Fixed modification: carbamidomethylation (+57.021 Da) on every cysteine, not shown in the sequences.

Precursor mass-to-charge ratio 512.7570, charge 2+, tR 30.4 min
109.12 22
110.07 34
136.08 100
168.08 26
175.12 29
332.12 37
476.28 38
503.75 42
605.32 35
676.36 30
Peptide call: QGYAETSLR (confidence 0.99)
Theoretical neutral mass: 1023.4985 Da
Intensity explained: 86%
Bonds covered: 4 of 8
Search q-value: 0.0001
Observed mass: 1023.499 Da
Order not fixed by the main ion series: Q1-Y3, T6-L8
Fragment ions:
136.08  Imm-Y
168.08  b2-H2O
175.12  y1
332.12  b3-NH3
476.28  y4
503.75  precursor-H2O^2
605.32  y5
676.36  y6

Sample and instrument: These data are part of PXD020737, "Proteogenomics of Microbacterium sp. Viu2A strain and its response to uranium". Source organism: Microbacterium sp. Conditions of this sample: strain: Viu2A. Peptides were generated by digestion with trypsin. Analysis was carried out on Q Exactive HF.